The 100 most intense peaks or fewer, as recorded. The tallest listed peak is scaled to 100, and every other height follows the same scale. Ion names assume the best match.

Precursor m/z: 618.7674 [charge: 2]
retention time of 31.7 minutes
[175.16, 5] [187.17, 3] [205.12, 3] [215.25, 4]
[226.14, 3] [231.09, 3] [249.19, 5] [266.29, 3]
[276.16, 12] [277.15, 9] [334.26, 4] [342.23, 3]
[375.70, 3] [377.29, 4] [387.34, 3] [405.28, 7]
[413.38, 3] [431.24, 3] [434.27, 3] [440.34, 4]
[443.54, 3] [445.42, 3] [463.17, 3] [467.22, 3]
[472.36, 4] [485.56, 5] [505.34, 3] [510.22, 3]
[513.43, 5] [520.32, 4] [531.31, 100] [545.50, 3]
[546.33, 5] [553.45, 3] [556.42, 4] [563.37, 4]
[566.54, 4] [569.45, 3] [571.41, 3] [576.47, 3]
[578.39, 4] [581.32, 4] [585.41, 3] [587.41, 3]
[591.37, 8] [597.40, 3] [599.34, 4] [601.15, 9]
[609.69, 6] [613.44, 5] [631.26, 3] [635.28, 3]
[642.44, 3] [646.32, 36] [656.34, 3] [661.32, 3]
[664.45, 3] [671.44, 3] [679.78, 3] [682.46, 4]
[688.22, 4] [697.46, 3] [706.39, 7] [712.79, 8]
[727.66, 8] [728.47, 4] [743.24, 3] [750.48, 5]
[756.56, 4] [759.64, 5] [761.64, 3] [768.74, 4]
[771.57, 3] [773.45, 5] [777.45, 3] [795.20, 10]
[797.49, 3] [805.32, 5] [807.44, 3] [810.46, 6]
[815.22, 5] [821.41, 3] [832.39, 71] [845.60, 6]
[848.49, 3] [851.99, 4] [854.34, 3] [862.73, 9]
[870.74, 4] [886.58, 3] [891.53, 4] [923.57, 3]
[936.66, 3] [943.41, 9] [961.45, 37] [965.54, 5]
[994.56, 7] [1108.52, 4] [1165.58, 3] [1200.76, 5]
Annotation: y1 = 175.16 | b3 = 276.16 | a4 = 377.29 | b4 = 405.28 | y4 = 434.27 | y5 = 531.31 | b5 = 591.37 | y6 = 646.32 | b6 = 706.39 | y7 = 832.39 | y8-18 = 943.41 | y8 = 961.45 | y9 = 1108.52 | y10 = 1165.58
Interpretation: AGFEWDPSGDR 99%
Mods: none; Theoretical neutral mass: 1235.5207 Da; Mass error: -0.4 ppm; Intensity explained: 47%; Bonds covered: 8 of 10; Order taken from the database: S8-D10

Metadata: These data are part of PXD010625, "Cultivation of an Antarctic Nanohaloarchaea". Sample conditions: run type: fraction series; organism: Candidatus Nanohaloarchaeum antarcticus with Halorubrum lacusprofundi (enrichment co-culture); material: cells (whole cell protein extract); extract: SDS-PAGE gel slice, in-gel trypsin digest; fraction: gel slice 95-175 kDa. Protease used: trypsin. Acquisition was done on Orbitrap Fusion Lumos. Low-resolution MS/MS; allow 0.5 m/z on fragment masses.